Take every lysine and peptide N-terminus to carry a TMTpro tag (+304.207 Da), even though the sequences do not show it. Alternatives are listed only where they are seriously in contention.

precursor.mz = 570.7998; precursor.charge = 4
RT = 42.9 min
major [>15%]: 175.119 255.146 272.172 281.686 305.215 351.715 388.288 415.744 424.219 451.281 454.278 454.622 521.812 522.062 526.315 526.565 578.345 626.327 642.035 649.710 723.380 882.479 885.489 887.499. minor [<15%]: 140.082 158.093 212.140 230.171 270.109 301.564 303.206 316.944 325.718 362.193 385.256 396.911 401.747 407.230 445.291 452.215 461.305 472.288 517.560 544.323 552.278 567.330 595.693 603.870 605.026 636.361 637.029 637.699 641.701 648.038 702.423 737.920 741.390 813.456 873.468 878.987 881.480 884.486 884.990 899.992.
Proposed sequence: TRAS[Phospho]QVKPGDS[Phospho]LPR
Probability correct: 90%
Other candidates: T[Phospho]RASQVKPGDS[Phospho]LPR (10%)
The site of the modification is ambiguous.
Mods: phosphorylation on S4 and phosphorylation on S11
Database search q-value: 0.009
Taxon: Mus musculus
Precursor neutral mass: 2279.170 Da
Residues whose order the peaks leave open: T1-R2, A3-S11
Labelled peaks (first sequence): 158.093 [y1-NH3]; 175.119 [y1]; 255.146 [y2-NH3]; 270.109 [int PGD]; 272.172 [y2]; 281.686 [b2 2+]; 305.215 [intact tag]; 351.715 [b4-H3PO4 2+]; 362.193 [y7-H3PO4 2+]; 385.256 [y3]; 415.744 [b5-H3PO4 2+]; 454.278 [y4-H3PO4]; 578.345 [y8-H3PO4 2+]; 626.327 [y6-H3PO4]; 702.423 [b4-H3PO4]; 723.380 [y7-H3PO4]

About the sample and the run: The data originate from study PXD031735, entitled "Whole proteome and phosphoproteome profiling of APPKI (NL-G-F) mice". Species of origin: Mus musculus. The sample: material: brain. Digestion of the proteins employed trypsin. Fragmentation: HCD; instrument: Q Exactive HF.